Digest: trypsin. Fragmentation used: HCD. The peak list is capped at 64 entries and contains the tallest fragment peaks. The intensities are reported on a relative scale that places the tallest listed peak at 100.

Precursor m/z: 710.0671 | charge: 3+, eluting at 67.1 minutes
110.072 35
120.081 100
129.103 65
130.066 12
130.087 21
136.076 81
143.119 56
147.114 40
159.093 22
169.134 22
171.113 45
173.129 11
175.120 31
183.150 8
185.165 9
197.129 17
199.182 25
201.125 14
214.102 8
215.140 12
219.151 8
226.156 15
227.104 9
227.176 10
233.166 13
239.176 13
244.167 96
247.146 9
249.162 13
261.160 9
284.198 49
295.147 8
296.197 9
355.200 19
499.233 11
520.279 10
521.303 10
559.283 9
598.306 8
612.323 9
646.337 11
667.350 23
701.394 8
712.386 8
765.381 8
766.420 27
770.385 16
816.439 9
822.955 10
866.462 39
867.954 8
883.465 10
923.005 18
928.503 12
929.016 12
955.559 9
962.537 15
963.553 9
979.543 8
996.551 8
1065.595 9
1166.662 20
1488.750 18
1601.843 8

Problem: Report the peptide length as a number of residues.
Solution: It contains 19 residues.

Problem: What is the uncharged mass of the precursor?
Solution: In daltons, 2127.179, from (m/z − 1.00728) × 3.

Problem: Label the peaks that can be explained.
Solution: immonium F (120.081), y1-H2O (129.103), y1-NH3 (130.087), a2 (143.119), y1 (147.114), int(PV-CO) (169.134), b2 (171.113), int(LS-CO) (173.129), int(PV) (197.129), int(LL-CO) (199.182), int(LS) (201.125), int(VF-CO) (219.151), y2-H2O (226.156), int(EP) (227.104), int(LL) (227.176), y2 (244.167), int(VF) (247.146), b3 (284.198), int(FF) (295.147), int(PVV) (296.197), y3-H2O (355.200), y4 (520.279), y5 (667.350), y6 (766.420), y14++ (822.955), y15++ (866.462), y16++ (923.005), b9 (955.559), y8 (962.537), y17++ (979.543), b11 (1166.662)

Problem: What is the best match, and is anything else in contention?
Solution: {"GLLLSSIRDPNPVVFFEPK": "99%"}

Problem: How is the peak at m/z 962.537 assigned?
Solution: The signal at m/z 962.537 is annotated y8: the last 8 residues (PVVFFEPK), charge 1+.

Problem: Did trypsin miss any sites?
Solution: 1, after R8.